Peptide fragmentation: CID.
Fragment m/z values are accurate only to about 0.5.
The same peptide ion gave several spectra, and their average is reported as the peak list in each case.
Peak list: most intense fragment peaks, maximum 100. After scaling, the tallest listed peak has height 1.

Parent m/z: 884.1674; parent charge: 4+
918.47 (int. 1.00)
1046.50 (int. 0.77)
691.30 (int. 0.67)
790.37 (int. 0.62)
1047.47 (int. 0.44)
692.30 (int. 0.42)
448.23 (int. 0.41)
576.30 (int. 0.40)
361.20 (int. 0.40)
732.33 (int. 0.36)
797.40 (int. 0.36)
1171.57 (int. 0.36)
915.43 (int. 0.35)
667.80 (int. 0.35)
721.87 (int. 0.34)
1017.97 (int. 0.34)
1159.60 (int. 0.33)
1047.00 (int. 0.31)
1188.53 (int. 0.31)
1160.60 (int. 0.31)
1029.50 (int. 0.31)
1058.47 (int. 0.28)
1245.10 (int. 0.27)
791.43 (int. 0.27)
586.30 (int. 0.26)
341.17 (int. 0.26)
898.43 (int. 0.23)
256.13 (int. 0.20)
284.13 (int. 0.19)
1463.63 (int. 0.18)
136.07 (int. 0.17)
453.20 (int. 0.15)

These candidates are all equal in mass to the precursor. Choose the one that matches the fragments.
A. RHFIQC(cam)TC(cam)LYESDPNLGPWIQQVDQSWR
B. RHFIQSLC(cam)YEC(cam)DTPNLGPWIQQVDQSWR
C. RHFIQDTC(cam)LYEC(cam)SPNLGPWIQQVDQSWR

Final answer: C, RHFIQDTC(cam)LYEC(cam)SPNLGPWIQQVDQSWR. Matched b and y ion counts: 14 for A, 15 for B and 21 for C.

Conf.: 99%
Annotation:
- 136.07: Y immonium
- 361.20: y2+
- 448.23: y3+
- 576.30: y4+
- 586.30: b9++
- 667.80: b10++
- 691.30: y5+
- 721.87: y11++
- 732.33: b11++
- 790.37: y6+
- 791.43: y6+ iso1
- 797.40: b6+
- 898.43: b7+
- 915.43: b22+++
- 918.47: y7+
- 1017.97: b16++
- 1029.50: b25+++ or y8-NH3+
- 1046.50: y8+
- 1058.47: b8+
- 1159.60: y9+
- 1171.57: b9+
- 1188.53: b19++
- 1463.63: b11+